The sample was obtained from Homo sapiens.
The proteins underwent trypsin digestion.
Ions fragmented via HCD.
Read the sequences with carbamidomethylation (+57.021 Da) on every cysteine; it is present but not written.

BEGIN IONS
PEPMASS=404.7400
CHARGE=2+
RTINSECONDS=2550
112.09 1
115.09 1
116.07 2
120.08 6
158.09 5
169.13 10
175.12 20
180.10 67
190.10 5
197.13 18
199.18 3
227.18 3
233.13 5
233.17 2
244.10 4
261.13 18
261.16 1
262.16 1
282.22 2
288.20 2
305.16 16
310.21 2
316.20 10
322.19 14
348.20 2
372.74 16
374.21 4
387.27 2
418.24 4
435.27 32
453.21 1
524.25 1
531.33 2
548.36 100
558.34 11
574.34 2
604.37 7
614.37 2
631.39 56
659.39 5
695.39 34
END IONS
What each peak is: imm. R-NH3 = 112.09, imm. F = 120.08, y1-NH3 = 158.09, y1 = 175.12, b2-CH4SO = 197.13, int II-CO = 199.18, int II = 227.18, a2 = 233.13, int IF-CO = 233.17, b2 = 261.13, int IF = 261.16, y2-NH3 = 305.16, b3-CH4SO = 310.21, y5-CH4SO 2+ = 316.20, y2 = 322.19, y5 2+ = 348.20, precursor-CH4SO 2+ = 372.74, b3 = 374.21, y3-NH3 = 418.24, y3 = 435.27, y4-NH3 = 531.33, y4 = 548.36, y5-CH4SO = 631.39, y5 = 695.39
Leading candidate: IM(+15.99)IIFR (uncertain) / IM(+15.99)ILFR (uncertain)
I/L variants: identical fragment masses.
Precursor neutral mass: 807.465 Da